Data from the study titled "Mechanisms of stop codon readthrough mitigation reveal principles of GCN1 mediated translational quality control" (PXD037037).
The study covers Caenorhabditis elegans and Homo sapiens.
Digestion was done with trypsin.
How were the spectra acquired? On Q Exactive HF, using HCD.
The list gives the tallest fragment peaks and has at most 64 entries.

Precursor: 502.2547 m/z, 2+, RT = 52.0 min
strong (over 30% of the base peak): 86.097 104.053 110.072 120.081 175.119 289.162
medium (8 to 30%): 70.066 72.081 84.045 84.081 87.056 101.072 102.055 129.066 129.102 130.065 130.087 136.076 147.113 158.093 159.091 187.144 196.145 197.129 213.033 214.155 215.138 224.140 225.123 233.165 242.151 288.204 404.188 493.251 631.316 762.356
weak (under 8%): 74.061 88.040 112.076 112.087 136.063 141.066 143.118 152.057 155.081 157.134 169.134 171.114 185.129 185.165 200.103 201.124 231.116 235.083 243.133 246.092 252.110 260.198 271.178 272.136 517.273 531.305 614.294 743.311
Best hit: QLMNIDNR
Conf.: almost certain, 99%
Molecular formula: C40H70N14O14S
Calculated mass: 1002.4917 Da
Mass error: +3.2 ppm
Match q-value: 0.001
Source protein: Protein containing ALS2cr12 (ALS2CR12) signature (ddn-1, Q95Q93)
Protein positions: 245-252
Protein's organism: Caenorhabditis elegans
Order taken from the database: Q1-L2
Ions assigned: 84.05: imm. Q-NH3, 86.10: imm. L/I, 87.06: imm. N, 88.04: imm. D, 101.07: a1, 104.05: imm. M, 112.09: imm. R-NH3, 158.09: y1-NH3, 175.12: y1, 214.16: a2, 224.14: b2-H2O, 225.12: b2-NH3, 242.15: b2, 272.14: y2-NH3, 289.16: y2, 404.19: y3, 493.25: p-H2O^2, 517.27: y4, 614.29: y5-NH3, 631.32: y5, 762.36: y6